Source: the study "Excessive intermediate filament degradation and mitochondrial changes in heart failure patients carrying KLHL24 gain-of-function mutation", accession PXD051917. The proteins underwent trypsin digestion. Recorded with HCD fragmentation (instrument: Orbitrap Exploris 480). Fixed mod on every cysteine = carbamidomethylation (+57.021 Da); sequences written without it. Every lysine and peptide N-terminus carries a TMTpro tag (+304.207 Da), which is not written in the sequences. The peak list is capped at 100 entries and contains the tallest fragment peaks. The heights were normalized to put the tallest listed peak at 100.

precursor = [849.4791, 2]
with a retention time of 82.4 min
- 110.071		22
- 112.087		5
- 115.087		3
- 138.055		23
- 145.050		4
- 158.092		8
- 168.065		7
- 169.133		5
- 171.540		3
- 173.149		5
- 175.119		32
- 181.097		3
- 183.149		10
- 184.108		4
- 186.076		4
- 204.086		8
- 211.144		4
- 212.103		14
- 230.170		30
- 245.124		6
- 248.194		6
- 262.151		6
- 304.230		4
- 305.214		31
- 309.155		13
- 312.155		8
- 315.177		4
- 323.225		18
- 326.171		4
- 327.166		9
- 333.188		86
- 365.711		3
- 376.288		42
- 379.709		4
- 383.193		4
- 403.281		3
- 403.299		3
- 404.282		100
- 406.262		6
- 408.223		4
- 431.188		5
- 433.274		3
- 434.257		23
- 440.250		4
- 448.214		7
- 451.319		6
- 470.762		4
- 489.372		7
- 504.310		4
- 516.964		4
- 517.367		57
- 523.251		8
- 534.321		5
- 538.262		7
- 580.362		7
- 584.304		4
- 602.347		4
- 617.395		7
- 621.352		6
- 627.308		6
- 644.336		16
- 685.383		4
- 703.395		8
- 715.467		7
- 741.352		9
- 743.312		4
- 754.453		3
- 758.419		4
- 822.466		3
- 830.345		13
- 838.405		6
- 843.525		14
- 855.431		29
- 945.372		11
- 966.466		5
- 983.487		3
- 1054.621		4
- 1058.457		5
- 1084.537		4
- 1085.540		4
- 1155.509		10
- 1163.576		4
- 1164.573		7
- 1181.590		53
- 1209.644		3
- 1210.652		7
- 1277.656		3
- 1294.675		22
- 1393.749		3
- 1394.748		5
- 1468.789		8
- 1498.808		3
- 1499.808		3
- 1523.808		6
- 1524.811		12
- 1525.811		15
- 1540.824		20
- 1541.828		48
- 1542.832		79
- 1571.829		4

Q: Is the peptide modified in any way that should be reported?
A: No modifications to list.

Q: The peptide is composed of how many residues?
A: A total of 13 residues.

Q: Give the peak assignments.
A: y1 +R = 175.119 | y2 +S = 262.151 | y3 +A = 333.188 | y4 +D = 448.214 | y6 +PV = 644.336 | y8 +PN = 855.431 | y9 +Q = 983.487 | y10 +T = 1084.537 | y11 +P = 1181.590 | y12 +L = 1294.675 | b1 +V = 404.282 | b2 +L = 517.367 | b4 +PT = 715.467 | b5 +Q = 843.525 | b7 +PN = 1054.621 | y1-17 = 158.092 | y2-17 = 245.124 | y3-18 = 315.177 | y4-17 = 431.188 | y6-17 = 627.308 | y7-17 = 741.352 | y8-17 = 838.405 | y9-17 = 966.466 | y11-18 = 1163.576 | y11-17 = 1164.573 | y12-17 = 1277.656 | a1 = 376.288 | a2 = 489.372 | int LP-28 = 183.149 | int PN-28 = 184.108 | int LP = 211.144 | int PN = 212.103 | int PNP = 309.155 | int PVD = 312.155 | int PTQ = 327.166 | int PVDA = 383.193 | int PNPV = 408.223 | int LPTQ = 440.250 | int PNPVD = 523.251 | int PTQPN = 538.262 | R-17 immonium = 112.087 | intact tag = 305.214 | y10 iso1 = 1085.540

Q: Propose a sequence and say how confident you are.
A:
1) VLPTQPNPVDASR, 99%

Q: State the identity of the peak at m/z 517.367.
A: The ion at m/z 517.367 is b2, corresponding to the first 2 residues (VL), charge 1+.

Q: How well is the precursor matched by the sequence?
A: Calc. m/z 849.4789, error +0.2 ppm.